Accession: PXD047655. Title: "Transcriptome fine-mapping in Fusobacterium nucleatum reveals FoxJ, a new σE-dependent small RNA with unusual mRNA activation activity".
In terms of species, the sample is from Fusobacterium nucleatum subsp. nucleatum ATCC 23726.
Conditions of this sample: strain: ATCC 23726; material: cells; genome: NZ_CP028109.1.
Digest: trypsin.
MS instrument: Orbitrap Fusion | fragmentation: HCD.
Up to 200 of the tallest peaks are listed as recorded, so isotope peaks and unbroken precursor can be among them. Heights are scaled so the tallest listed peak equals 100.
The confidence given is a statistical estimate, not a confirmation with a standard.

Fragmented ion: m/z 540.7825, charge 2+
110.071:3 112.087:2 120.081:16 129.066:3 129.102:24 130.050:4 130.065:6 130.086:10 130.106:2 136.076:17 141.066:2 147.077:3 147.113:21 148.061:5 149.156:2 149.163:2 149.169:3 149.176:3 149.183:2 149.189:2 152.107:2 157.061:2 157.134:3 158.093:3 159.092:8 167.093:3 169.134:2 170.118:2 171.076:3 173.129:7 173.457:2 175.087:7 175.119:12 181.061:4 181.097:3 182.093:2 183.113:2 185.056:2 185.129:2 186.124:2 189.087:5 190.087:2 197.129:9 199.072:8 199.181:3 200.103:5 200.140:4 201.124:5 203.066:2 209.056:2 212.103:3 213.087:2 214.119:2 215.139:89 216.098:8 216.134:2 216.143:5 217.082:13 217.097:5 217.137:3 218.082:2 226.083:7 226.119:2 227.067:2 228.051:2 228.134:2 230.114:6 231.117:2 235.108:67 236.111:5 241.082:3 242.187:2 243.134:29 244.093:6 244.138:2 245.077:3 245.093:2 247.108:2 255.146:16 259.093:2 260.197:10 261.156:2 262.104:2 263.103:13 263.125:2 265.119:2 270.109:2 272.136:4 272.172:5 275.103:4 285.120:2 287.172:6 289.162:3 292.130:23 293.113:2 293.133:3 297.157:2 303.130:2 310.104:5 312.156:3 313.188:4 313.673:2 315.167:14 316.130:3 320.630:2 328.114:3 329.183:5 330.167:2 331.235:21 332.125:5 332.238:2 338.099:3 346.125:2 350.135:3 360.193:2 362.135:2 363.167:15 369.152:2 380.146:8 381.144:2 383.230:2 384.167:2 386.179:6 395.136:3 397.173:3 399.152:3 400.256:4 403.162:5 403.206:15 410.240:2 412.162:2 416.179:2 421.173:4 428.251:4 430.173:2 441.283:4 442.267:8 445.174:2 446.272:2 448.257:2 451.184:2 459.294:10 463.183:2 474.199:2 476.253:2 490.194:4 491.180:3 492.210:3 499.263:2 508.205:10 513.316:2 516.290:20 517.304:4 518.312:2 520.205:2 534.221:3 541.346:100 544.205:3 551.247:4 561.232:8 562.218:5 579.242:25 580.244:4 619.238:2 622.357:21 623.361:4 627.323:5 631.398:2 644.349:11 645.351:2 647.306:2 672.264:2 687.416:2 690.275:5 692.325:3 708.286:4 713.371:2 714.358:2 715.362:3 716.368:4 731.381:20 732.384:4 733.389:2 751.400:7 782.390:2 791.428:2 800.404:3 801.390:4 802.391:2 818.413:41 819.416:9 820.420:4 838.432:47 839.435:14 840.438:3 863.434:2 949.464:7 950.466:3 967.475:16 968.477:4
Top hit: LESEYQAIK (prob. 99%)
Mods: none; Calculated mass: 1079.5499 Da; Error: +0.5 ppm; Bond coverage: 8 of 8; From protein: Polysaccharide chain length determinant N-terminal domain-containing protein (HMPREF0397_1961, D5RFH6); Taxon: Fusobacterium nucleatum
Identified fragments: y1 147.113; y2 260.197; y3 331.235; y4 459.294; y5 622.357; y6 751.400; y7 838.432; y8 967.475; b2 243.134; b3 330.167; y1-H2O 129.102; y1-NH3 130.086; y2-H2O 242.187; y4-H2O 441.283; y4-NH3 442.267; y8-H2O 949.464; b3-H2O 312.156; a2 215.139; int(QAI) 313.188; int(ESE-H2O) 328.114; int(ESE) 346.125; int(SEY-H2O) 362.135; int(YQA) 363.167; int(SEY) 380.146; int(EYQ-H2O) 403.162; int(EYQ) 421.173; int(YQAI) 476.253; int(EYQA) 492.210; int(SEYQ) 508.205; Imm-Y 136.076; a2 isotope 216.143; b2 isotope 244.138; y3 isotope 332.238; y5 isotope 623.361; y7 isotope 839.435; y7 2nd isotope 840.438; y8-H2O isotope 950.466; y8 isotope 968.477
Probably mixed in: DFSSQINNR (2+), giving y1 175.119; b2 263.103; y2 289.162; b3 350.135; y3 403.206; y4 516.290; y5 644.349; y6 731.381; y7 818.413